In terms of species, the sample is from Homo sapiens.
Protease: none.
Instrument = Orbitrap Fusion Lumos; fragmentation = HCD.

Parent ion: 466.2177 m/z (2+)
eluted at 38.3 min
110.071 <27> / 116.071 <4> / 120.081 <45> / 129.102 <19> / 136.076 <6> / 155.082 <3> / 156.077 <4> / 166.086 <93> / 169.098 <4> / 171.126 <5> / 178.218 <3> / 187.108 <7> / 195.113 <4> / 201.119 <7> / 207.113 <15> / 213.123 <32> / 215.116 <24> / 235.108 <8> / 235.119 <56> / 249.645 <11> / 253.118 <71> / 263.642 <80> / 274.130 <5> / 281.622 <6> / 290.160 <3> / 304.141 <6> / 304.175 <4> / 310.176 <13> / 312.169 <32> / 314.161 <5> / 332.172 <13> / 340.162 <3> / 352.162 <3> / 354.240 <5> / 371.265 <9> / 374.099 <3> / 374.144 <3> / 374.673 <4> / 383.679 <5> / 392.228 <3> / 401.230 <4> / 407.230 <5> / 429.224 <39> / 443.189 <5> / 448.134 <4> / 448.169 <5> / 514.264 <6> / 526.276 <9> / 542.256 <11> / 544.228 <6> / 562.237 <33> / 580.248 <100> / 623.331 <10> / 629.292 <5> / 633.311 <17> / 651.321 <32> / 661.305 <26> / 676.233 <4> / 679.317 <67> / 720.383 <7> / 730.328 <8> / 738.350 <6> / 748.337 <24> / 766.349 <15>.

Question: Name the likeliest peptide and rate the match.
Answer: HPSGSNVSF
Match confidence: very high, 98%
Other contenders: nothing close

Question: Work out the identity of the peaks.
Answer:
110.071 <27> [immonium H] / 116.071 <4> [unknown] / 120.081 <45> [immonium F] / 129.102 <19> [unknown] / 136.076 <6> [unknown] / 155.082 <3> [unknown] / 156.077 <4> [unknown] / 166.086 <93> [y1] / 169.098 <4> [internal-VS-18] / 171.126 <5> [unknown] / 178.218 <3> [unknown] / 187.108 <7> [internal-VS] / 195.113 <4> [unknown] / 201.119 <7> [unknown] / 207.113 <15> [unknown] / 213.123 <32> [unknown] / 215.116 <24> [unknown] / 235.108 <8> [y2-18] / 235.119 <56> [b2] / 249.645 <11> [unknown] / 253.118 <71> [y2] / 263.642 <80> [unknown] / 274.130 <5> [unknown] / 281.622 <6> [b6-18^2] / 290.160 <3> [unknown] / 304.141 <6> [b3-18] / 304.175 <4> [unknown] / 310.176 <13> [unknown] / 312.169 <32> [unknown] / 314.161 <5> [unknown] / 332.172 <13> [unknown] / 340.162 <3> [b7^2] / 352.162 <3> [unknown] / 354.240 <5> [unknown] / 371.265 <9> [unknown] / 374.099 <3> [unknown] / 374.144 <3> [unknown] / 374.673 <4> [b8-18^2] / 383.679 <5> [b8^2] / 392.228 <3> [unknown] / 401.230 <4> [unknown] / 407.230 <5> [unknown] / 429.224 <39> [unknown] / 443.189 <5> [internal-PSGSN] / 448.134 <4> [unknown] / 448.169 <5> [unknown] / 514.264 <6> [unknown] / 526.276 <9> [unknown] / 542.256 <11> [internal-PSGSNV] / 544.228 <6> [unknown] / 562.237 <33> [b6-18] / 580.248 <100> [b6] / 623.331 <10> [unknown] / 629.292 <5> [unknown] / 633.311 <17> [unknown] / 651.321 <32> [a7] / 661.305 <26> [b7-18] / 676.233 <4> [unknown] / 679.317 <67> [b7] / 720.383 <7> [unknown] / 730.328 <8> [unknown] / 738.350 <6> [a8] / 748.337 <24> [b8-18] / 766.349 <15> [b8].

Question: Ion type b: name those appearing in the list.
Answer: b2, b6, b7 and b8.

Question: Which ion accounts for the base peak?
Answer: The signal at m/z 580.248 corresponds to b6, namely the first 6 residues (HPSGSN), charge 1+.

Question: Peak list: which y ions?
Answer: y1 and y2.